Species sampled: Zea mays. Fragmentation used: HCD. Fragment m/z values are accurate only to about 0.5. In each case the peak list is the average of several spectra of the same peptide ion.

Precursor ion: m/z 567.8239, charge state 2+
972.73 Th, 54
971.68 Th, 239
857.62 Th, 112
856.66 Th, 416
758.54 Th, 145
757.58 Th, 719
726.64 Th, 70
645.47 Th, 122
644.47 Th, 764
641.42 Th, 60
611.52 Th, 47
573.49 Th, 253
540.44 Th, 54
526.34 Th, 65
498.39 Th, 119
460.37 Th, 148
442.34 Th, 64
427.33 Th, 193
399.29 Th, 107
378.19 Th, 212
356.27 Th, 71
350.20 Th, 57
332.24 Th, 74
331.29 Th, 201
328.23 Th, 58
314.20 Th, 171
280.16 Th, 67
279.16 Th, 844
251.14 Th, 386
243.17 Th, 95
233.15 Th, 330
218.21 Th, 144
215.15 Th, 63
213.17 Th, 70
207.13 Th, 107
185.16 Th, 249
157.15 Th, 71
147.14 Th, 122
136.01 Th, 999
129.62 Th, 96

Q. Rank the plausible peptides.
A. YDVLALELAK (high, 99%)

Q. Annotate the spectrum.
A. 147.14 is y1, 218.21 is y2, 331.29 is y3, 460.37 is y4, 573.49 is y5, 644.47 is y6, 757.58 is y7, 856.66 is y8, 971.68 is y9, 279.16 is b2, 378.19 is b3, 442.34 is y4-H2O, 251.14 is a2, 350.20 is a3, 645.47 is y6 13C, 758.54 is y7 13C, 857.62 is y8 13C, 972.73 is y9 13C

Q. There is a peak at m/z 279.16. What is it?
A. The ion at m/z 279.16 is b2, corresponding to the first 2 residues (YD), charge 1+.

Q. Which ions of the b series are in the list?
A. b2 and b3.

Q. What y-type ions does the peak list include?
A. y1, y2, y3, y4, y5, y6, y7, y8 and y9.